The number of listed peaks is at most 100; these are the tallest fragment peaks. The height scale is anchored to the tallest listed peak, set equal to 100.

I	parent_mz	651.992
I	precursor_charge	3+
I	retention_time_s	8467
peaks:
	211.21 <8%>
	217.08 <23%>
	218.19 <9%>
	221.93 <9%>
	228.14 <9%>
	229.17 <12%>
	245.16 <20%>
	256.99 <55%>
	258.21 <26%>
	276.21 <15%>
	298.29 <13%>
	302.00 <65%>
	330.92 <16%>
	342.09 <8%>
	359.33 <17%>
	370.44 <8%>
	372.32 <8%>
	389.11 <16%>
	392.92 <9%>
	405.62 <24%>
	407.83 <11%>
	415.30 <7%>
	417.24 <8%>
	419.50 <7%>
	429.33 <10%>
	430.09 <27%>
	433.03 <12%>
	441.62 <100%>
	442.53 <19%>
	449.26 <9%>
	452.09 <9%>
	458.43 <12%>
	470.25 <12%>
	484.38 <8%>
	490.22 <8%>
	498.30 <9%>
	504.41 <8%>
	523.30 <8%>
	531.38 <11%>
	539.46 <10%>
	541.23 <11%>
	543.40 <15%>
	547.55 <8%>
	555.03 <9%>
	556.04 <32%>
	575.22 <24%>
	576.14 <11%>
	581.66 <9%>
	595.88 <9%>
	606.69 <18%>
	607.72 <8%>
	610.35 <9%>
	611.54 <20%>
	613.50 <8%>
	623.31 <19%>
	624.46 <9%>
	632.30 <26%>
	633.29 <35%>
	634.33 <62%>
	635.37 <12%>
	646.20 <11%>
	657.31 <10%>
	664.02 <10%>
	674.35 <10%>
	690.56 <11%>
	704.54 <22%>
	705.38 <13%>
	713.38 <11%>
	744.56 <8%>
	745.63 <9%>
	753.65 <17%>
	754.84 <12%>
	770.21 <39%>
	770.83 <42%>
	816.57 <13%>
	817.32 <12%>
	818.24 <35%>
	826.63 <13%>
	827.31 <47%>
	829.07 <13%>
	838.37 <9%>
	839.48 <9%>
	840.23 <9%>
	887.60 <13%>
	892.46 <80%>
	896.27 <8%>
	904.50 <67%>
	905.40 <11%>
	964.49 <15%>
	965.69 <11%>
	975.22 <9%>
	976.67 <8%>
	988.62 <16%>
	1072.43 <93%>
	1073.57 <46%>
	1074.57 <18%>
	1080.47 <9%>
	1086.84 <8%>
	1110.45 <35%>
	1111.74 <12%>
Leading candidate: GLMLNVTDPASIESVLEK + a calcium ion in place of two protons (+37.947 Da) (site open), probability 0.90
Protein's organism: Escherichia coli
Fragment assignments:
- y2, 276.21
- y3, 389.11
- y5, 575.22
- y7, 817.32
- y10, 1072.43
- y11(2+), 613.50
- y12(2+), 664.02
- y13(2+), 713.38
- y14(2+), 770.83
- y15(2+), 827.31
- y16(2+), 892.46
- b3, 302.00
- b4, 415.30
- b9(2+), 490.22
- y8 or b17(2+), 904.50
- precursor-H2O(3+), 646.20
- y5 M+1, 576.14
- y10 M+1, 1073.57

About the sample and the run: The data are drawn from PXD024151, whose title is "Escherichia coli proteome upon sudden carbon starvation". Taxonomy: Escherichia coli. Conditions of this sample: material: cells. The protease here was trypsin. Spectra were recorded on LTQ Orbitrap Elite using CID fragmentation. MS2 resolution: low (0.5 m/z tolerance).